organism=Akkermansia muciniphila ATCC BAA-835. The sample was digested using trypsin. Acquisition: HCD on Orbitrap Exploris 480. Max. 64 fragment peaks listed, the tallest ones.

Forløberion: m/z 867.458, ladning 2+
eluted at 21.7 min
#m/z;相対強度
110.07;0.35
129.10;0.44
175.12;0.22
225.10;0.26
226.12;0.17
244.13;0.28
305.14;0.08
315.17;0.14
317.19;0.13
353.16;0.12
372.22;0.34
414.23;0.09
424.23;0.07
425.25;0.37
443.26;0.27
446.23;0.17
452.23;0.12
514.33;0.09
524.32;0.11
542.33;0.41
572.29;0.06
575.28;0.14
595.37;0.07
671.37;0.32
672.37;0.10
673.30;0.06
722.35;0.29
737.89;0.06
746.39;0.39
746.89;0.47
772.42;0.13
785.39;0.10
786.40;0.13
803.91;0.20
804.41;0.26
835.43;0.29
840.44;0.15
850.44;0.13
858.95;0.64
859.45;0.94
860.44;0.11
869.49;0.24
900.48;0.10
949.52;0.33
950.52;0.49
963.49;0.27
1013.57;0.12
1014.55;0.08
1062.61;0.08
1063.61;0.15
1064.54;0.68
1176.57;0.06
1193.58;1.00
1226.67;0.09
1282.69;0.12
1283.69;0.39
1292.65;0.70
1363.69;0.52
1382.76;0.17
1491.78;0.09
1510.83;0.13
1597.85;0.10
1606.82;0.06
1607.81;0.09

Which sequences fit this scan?
HSQVGYLPQEGIHIR
Conf.: very high

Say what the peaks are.
859.45 [precursor-NH3^2+i], 858.95 [precursor-NH3^2], 746.89 [y13-NH3^2], 110.07 [immonium H], 949.52 [y8], 225.10 [b2], 175.12 [y1], 315.17 [int. SQV], 452.23 [b4], 353.16 [b3], 1282.69 [y11], 785.39 [b7], 1062.61 [y9], 424.23 [a4], 595.37 [y5]

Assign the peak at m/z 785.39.
The peak at m/z 785.39 is assigned to b7, which represents the first 7 residues (HSQVGYL), charge 1+.

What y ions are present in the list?
y1, y5, y8, y9 and y11.